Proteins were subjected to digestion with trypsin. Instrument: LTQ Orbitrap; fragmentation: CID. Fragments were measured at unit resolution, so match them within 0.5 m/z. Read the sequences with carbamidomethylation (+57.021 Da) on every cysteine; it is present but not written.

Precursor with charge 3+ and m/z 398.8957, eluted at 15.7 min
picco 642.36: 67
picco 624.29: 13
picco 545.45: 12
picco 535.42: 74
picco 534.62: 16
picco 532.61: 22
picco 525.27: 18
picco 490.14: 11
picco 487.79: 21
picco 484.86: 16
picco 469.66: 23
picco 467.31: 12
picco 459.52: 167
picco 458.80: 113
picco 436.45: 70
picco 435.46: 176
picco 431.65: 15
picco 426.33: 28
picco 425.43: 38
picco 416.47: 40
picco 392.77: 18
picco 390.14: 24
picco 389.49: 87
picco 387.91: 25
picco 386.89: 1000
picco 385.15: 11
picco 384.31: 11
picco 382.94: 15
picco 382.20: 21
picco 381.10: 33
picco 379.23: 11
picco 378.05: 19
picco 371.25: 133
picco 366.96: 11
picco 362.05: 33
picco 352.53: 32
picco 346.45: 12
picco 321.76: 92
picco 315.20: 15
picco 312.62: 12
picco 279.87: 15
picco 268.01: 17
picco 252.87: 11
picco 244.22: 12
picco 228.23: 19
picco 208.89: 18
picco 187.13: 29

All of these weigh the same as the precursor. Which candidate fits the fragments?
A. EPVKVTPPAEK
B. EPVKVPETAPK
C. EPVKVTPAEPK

(B)
b and y ions with a match: 6 for A, 12 for B and 8 for C.

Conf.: confident
Annotated peaks: 321.76 is y6²⁺, 371.25 is y7²⁺, 390.14 is b7²⁺, 435.46 is y8²⁺, 535.42 is b5-H2O, 642.36 is y6